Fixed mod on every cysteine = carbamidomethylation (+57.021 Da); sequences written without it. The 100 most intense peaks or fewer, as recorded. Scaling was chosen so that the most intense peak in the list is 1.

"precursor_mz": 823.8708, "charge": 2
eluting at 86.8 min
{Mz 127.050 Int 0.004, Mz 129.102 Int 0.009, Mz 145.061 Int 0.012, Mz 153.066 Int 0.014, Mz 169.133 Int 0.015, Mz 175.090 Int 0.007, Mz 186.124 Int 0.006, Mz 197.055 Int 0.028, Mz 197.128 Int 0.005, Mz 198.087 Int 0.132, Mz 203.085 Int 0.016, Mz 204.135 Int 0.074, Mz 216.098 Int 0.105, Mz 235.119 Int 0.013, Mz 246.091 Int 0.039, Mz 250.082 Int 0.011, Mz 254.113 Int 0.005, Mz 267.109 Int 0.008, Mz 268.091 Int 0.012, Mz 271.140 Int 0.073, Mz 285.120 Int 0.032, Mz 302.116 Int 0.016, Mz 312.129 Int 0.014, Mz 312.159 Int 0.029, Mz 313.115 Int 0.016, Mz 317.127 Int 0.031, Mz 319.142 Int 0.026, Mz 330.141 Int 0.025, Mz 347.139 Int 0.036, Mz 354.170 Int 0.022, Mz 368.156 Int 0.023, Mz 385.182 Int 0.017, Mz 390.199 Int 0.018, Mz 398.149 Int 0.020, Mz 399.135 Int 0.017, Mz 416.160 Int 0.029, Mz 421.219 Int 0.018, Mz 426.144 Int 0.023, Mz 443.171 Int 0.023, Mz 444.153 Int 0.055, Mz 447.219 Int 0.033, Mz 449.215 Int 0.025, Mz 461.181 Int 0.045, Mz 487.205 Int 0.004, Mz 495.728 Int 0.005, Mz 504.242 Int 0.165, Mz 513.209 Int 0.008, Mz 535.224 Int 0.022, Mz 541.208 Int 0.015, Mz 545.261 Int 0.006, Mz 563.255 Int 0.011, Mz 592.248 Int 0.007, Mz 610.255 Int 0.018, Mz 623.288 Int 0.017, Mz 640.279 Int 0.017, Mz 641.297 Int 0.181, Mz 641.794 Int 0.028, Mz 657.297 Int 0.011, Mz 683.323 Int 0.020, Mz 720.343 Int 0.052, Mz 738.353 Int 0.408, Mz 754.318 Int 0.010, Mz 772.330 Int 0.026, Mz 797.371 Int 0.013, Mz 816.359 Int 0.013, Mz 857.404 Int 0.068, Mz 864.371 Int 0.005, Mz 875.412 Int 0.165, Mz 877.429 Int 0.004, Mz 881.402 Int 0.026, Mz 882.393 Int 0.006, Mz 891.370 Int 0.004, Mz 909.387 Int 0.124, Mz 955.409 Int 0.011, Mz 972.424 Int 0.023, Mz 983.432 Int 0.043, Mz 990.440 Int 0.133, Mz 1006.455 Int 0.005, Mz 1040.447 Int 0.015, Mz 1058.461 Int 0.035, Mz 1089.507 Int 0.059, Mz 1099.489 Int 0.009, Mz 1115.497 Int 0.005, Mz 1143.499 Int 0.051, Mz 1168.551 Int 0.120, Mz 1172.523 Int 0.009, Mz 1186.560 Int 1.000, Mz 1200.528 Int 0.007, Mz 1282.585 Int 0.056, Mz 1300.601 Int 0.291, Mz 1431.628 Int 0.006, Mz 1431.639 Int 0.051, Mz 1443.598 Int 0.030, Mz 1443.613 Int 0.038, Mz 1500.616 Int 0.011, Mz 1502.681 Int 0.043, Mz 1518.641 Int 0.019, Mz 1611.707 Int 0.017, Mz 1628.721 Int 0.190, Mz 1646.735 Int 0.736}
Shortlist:
1. GSAMNPVDHPHGGGEGK (prob. 0.99)
PTMs: none | Explained intensity: 83% | Bond coverage: 14 of 16 | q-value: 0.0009 | Neutral mass: 1645.727 Da | Order taken from the database: G1-S2, G14-E15
Marked peaks: {"127.05": "b2-18", "129.10": "y1-18", "145.06": "b2", "169.13": "int PV-28", "175.09": "int AM-28", "186.12": "y2-18", "197.13": "int PV", "198.09": "b3-18", "203.09": "int AM", "204.14": "y2", "216.10": "b3", "235.12": "int HP", "246.09": "int MN", "317.13": "int AMN", "319.14": "a4", "347.14": "b4", "390.20": "y4", "443.17": "b5-18", "444.15": "b5-17", "447.22": "y5", "449.22": "int PVDH", "461.18": "b5", "487.21": "int DHPH", "495.73": "y10^2", "504.24": "y6", "535.22": "int PHGGGE", "541.21": "b6-17", "545.26": "y11^2", "592.25": "b12-17^2", "623.29": "y7-18", "640.28": "b7-17", "641.30": "y7", "657.30": "b7", "683.32": "int PVDHPH", "720.34": "y8-18", "738.35": "y8", "754.32": "b8-18", "772.33": "b8", "857.40": "y9-18", "875.41": "y9", "891.37": "b9-18", "909.39": "b9", "972.42": "y10-18", "990.44": "y10", "1089.51": "y11", "1143.50": "b11", "1168.55": "y12-18", "1172.52": "a12", "1186.56": "y12", "1200.53": "b12", "1282.59": "y13-18", "1300.60": "y13", "1431.64": "y14", "1443.61": "b15", "1500.62": "b16", "1502.68": "y15", "1646.74": "parent"}

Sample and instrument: Recorded for this sample: organism: Helicobacter pylori. The proteins were cleaved with trypsin.